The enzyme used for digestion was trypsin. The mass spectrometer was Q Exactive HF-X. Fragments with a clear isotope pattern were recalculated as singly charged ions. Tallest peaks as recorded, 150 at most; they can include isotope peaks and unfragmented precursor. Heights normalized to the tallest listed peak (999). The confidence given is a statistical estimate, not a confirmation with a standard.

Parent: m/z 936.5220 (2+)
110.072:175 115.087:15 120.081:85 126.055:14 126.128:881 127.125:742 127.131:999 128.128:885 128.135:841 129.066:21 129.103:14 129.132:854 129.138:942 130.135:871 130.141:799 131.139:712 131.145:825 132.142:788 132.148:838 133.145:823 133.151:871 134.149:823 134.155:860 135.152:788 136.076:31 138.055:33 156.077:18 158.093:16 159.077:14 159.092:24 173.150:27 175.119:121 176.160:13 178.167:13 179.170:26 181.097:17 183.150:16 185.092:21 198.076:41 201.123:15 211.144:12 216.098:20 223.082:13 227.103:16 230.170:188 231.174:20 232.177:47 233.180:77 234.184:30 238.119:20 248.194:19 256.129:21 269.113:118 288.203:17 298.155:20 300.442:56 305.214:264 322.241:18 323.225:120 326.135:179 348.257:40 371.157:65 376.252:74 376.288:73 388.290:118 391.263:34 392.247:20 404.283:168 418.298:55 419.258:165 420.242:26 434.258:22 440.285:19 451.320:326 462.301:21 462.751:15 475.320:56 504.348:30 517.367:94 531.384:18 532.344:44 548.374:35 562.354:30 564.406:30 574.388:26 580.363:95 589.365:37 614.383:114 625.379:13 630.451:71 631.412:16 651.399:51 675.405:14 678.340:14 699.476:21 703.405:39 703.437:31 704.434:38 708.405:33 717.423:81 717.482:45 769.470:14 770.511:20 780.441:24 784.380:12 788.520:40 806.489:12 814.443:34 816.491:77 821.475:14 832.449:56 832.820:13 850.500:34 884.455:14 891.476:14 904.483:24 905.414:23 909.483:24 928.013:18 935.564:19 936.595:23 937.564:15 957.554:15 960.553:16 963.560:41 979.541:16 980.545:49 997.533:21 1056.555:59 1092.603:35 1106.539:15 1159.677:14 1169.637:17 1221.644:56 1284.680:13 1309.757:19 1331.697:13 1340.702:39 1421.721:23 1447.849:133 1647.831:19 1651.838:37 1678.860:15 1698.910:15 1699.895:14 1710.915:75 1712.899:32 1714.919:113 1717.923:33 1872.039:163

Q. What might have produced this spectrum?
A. [+304.2071]-NIGNLFEEAEK[+304.2071]
Match confidence: 99%

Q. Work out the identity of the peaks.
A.
  451.320 y1+
  580.363 y2+
  651.399 y3+
  780.441 y4+
  909.483 y5+
  1056.555 y6+
  1169.637 y7+
  1340.702 y9+
  419.258 b1+
  532.344 b2+
  589.365 b3+
  703.405 b4+
  816.491 b5+
  963.560 b6+
  1092.603 b7+
  1221.644 b8+
  1421.721 b10+
  562.354 y2-H2O+
  891.476 y5-H2O+
  391.263 a1+
  504.348 a2+
  935.564 a6+
  928.013 precursor-NH3++
  1872.039 precursor+
  120.081 immonium F
  305.214 tag ion
  126.128 reporter
  127.125 reporter
  127.131 reporter
  128.128 reporter
  128.135 reporter
  129.132 reporter
  129.138 reporter
  130.135 reporter
  130.141 reporter
  131.139 reporter
  131.145 reporter
  132.142 reporter
  132.148 reporter
  133.145 reporter
  133.151 reporter
  134.149 reporter
  134.155 reporter
  135.152 reporter

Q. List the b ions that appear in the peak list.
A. b1, b2, b3, b4, b5, b6, b7, b8 and b10.

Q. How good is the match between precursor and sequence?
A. The error is +0.5 ppm relative to the theoretical m/z of 936.5216.